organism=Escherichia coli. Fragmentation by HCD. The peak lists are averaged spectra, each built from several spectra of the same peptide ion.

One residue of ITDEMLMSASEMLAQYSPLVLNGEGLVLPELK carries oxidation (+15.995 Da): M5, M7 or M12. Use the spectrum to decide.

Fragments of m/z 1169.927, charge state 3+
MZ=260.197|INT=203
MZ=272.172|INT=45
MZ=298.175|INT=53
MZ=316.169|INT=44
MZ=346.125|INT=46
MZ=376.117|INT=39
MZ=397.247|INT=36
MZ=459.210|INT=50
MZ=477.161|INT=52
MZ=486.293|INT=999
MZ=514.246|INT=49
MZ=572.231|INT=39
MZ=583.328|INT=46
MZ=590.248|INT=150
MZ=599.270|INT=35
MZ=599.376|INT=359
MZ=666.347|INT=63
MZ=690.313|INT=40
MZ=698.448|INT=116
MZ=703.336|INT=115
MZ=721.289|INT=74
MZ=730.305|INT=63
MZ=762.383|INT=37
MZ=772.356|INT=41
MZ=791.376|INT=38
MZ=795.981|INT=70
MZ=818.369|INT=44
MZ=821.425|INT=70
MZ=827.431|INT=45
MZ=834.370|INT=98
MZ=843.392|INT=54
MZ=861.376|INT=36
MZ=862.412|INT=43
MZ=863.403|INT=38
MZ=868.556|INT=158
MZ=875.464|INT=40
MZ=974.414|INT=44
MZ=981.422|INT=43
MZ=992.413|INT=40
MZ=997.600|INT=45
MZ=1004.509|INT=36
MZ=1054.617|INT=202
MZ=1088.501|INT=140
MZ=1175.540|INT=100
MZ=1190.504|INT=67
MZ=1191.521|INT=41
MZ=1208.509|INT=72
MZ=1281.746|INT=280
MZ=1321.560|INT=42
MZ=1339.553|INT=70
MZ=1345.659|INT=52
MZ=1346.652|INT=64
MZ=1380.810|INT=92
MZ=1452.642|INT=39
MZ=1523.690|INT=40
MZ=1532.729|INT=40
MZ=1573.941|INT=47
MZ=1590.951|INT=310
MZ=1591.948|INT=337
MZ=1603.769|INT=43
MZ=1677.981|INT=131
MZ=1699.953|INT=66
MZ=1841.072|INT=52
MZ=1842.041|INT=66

M12 fits b7 at 834.370 and b11 at 1208.509; the alternative, M7, fails to. A fit to b5 at 590.248, b6 at 703.336 and b7 at 834.370 is obtained with M12 and not with M5. The modification is assigned to M12: ITDEMLMSASEM[Oxidation]LAQYSPLVLNGEGLVLPELK.

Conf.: 0.98
Matched peaks: y2 (260.197), y4 (486.293), y5 (599.376), y6 (698.448), y8 (868.556), y9 (997.600), y10 (1054.617), y12 (1281.746), y13 (1380.810), y15 (1590.951), y15²⁺ (795.981), y16 (1677.981), y17 (1841.072), b4 (459.210), b5 (590.248), b6 (703.336), b7 (834.370), b11 (1208.509), y15-NH3 (1573.941), b5-H2O (572.231), b11-H2O (1190.504), int. SPL (298.175), int. TDE (346.125), int. DEM (376.117), int. SPLV (397.247), int. TDEM (477.161), b11-H2O iso1 (1191.521), y15 iso1 (1591.948)